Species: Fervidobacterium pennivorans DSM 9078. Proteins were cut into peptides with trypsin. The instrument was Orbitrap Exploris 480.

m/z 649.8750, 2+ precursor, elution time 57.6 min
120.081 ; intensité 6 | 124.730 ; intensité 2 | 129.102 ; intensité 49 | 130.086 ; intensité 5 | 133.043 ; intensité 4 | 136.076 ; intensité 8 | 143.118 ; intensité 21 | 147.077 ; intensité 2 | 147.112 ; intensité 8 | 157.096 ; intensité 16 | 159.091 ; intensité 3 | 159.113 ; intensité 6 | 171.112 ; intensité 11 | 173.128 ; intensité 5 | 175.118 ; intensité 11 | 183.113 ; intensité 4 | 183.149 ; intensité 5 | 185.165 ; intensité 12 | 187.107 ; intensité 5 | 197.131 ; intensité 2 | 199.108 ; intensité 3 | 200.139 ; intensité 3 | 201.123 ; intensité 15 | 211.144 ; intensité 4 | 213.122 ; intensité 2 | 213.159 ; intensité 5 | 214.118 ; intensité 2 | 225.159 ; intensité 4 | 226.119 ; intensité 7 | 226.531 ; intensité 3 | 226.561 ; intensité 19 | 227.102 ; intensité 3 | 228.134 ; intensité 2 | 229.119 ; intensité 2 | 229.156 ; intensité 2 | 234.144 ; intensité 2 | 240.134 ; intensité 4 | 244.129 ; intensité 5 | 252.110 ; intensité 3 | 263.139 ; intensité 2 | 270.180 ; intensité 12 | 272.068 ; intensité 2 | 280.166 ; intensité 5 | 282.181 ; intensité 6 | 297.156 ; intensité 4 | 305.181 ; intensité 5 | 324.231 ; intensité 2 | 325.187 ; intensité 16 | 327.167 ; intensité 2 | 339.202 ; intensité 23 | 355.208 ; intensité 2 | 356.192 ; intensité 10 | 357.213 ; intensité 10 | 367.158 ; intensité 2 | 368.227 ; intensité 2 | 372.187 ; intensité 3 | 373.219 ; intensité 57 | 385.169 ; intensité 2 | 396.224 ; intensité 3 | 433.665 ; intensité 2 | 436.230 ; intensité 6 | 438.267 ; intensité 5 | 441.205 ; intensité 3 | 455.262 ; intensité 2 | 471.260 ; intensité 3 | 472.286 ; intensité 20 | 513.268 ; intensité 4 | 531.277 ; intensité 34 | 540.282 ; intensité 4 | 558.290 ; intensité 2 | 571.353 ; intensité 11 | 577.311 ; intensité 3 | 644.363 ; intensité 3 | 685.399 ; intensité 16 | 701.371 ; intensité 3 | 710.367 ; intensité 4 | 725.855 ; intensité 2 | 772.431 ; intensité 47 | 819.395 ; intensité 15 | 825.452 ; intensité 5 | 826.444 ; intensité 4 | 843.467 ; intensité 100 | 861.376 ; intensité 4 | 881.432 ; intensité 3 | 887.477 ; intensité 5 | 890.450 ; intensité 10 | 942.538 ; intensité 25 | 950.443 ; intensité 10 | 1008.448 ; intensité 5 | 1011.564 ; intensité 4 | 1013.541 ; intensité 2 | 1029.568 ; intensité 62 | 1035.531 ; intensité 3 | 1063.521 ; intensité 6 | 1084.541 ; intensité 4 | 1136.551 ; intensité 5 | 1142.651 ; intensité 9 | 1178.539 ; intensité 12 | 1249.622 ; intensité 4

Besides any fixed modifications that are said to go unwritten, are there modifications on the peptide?
No, nothing to report.

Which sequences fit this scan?
GVISVASNVVPTR - almost certain, 99%

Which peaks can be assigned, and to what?
129.10 a2+; 157.10 b2+; 159.11 internal SV-CO; 173.13 internal IS-CO; 175.12 y1+; 183.11 internal IS-H2O; 185.17 internal VI-CO; 187.11 internal SV; 199.11 internal PT; 201.12 internal IS; 213.16 internal VI; 214.12 internal NV; 270.18 b3+; 339.20 b4-H2O+; 355.21 y3-H2O+; 356.19 y3-NH3+; 357.21 b4+; 372.19 internal VASN; 373.22 y3+; 438.27 b5-H2O+; 455.26 y4-NH3+; 472.29 y4+; 571.35 y5+; 685.40 y6+; 772.43 y7+; 825.45 y8-H2O+; 826.44 y8-NH3+; 843.47 y8+; 942.54 y9+; 1011.56 y10-H2O+; 1029.57 y10+; 1142.65 y11+
Another precursor seems to contribute: AVTFREDMLDKIPEGTK (3+), giving 147.11 y1+; 171.11 b2+; 305.18 y3+; 531.28 y5+; 644.36 y6+; 819.40 b7+; 887.48 y8+; 950.44 b8+; 1063.52 b9+